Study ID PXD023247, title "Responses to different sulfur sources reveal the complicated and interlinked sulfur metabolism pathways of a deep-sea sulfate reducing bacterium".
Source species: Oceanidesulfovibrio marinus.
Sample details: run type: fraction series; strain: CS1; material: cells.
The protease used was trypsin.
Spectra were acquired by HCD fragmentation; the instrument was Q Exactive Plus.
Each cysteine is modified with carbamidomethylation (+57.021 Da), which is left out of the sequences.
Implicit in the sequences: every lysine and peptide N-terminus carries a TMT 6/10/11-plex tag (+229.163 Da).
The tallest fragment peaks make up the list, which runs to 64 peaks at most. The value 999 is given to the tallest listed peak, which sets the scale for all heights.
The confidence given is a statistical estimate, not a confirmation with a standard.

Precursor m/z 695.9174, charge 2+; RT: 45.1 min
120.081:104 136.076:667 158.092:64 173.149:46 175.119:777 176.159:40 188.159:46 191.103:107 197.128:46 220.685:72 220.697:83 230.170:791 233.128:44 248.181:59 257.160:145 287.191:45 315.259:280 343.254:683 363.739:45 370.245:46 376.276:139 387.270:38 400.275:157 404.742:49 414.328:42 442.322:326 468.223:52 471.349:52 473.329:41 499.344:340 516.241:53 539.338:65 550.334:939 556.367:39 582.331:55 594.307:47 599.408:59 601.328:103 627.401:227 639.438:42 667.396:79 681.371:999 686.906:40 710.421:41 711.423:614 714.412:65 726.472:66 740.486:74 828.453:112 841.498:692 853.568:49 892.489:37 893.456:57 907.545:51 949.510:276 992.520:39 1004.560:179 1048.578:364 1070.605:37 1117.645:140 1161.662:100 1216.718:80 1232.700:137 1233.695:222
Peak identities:
- 136.08: immonium Y
- 158.09: y1-17
- 175.12: y1
- 230.17: tag ion
- 257.16: y2-17
- 315.26: a1
- 343.25: b1
- 370.25: y3-17
- 387.27: y3
- 414.33: a2
- 442.32: b2
- 471.35: a3
- 499.34: b3
- 550.33: y4
- 556.37: b4
- 599.41: a5
- 627.40: b5
- 686.91: p-18(2+)
- 726.47: b6
- 841.50: b7
- 892.49: y8
- 949.51: y9
- 1004.56: b8
- 1048.58: y10
- 1117.65: b9
- 1216.72: b10
Possible sequences:
1) LVGGAVDYLVR, firm
Molecular formula: C61[13C]4H108N15[15N]O17
Share of listed intensity explained: 64%
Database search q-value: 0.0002
Protein match: 6,7-dimethyl-8-ribityllumazine synthase (ribH, A0ABX6NGA3)
Species: Oceanidesulfovibrio marinus